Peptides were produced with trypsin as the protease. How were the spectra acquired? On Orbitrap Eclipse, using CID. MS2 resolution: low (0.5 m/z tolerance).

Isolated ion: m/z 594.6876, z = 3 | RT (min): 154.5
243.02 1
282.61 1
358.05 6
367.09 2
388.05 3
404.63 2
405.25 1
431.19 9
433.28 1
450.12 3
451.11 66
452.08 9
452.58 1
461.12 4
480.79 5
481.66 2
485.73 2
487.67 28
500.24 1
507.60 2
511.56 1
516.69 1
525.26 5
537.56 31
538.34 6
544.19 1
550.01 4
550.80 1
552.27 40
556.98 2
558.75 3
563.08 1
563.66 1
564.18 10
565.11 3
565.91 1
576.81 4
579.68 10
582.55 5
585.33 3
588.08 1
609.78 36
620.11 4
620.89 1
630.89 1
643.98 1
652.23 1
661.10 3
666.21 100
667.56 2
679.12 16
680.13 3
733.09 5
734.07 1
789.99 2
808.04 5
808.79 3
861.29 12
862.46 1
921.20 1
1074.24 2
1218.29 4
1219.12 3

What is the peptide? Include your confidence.
[+304.2071]-TDVLQLEDLK[+304.2071] (almost certain, 99%)

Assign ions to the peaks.
b9++ (666.21); y1 (451.11); b7++ (552.27); b8++ (609.78); b6++ (487.67); y3 (679.12); b5 (861.29); y2 (564.18); y1 iso1 (452.08); b5++ (431.19); y6++ (525.26); b4 (733.09); y4 (808.04); y5++ (461.12); b8 (1218.29); b3 (620.11); y3-H2O (661.10); y3 iso1 (680.13); y2 iso1 (565.11); b8 iso1 (1219.12); b5 iso1 (862.46); b4 iso1 (734.07)

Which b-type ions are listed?
b3, b4, b5, b6, b7, b8 and b9.

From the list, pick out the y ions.
y1, y2, y3, y4, y5 and y6.